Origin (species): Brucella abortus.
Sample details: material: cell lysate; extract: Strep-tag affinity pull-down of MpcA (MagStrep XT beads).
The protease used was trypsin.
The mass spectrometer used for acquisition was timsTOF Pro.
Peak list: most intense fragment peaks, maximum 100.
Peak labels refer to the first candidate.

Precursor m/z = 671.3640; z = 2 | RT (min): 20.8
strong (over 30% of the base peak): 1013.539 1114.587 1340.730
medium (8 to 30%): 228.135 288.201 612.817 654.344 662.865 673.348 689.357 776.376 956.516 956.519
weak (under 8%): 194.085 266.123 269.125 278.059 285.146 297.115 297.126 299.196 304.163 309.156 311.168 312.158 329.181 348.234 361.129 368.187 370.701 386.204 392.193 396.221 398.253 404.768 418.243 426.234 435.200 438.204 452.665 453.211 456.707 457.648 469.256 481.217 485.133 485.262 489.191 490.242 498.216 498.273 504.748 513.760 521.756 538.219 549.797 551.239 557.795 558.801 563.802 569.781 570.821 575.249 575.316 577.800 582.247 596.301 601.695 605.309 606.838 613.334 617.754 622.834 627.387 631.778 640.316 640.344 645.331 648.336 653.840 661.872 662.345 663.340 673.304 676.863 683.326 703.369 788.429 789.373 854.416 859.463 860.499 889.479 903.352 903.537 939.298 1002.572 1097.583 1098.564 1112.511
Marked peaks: b2 at 228.135 | y2 at 288.201 | b3-H2O at 311.168 | b3-NH3 at 312.158 | b3 at 329.181 | b4 at 386.204 | y10-H2O²⁺ at 498.273 | y11²⁺ at 557.795 | y5 at 575.316 | y12-H2O²⁺ at 612.817 | y6 at 689.357 | y7 at 788.429 | y8 at 859.463 | y9 at 956.516 | y10 at 1013.539 | y11 at 1114.587
Top hit: VQTGPAVNGTELR
Confidence: confident, 99%
PTMs: none
Calculated monoisotopic mass: 1340.7048 Da
Precursor error: +6.4 ppm
Share of listed intensity explained: 33%
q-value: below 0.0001
From protein: DUF2291 domain-containing protein (BruAb2_0370, Q578Y3)
Position in protein: 136-148